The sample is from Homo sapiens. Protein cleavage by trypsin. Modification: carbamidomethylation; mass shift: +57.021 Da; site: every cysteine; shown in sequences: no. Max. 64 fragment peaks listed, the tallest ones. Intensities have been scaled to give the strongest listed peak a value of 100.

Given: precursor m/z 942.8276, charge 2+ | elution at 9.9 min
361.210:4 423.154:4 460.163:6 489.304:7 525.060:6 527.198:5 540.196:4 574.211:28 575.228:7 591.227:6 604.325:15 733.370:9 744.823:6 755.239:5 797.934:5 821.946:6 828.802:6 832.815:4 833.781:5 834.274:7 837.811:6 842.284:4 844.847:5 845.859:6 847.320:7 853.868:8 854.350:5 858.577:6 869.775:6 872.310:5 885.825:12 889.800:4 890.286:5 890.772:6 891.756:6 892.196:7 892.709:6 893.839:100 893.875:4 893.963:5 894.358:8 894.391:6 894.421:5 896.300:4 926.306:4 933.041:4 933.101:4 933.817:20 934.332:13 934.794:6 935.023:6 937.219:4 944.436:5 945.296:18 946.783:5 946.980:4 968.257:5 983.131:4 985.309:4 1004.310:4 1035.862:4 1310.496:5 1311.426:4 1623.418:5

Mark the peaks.
m/z 361.21: y3 +DVK
m/z 489.30: y4 +K
m/z 604.33: y5 +D
m/z 733.37: y6 +E
m/z 1311.43: y10
m/z 842.28: y13^2 +QED
m/z 574.21: b5
m/z 869.78: b14^2
m/z 833.78: y13-NH3^2
m/z 968.26: b8-NH3
m/z 893.84: p-H3PO4^2
m/z 933.82: p-H2O^2

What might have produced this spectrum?
NSQEDS[+79.9663]EDS[+79.9663]EDKDVK - very strong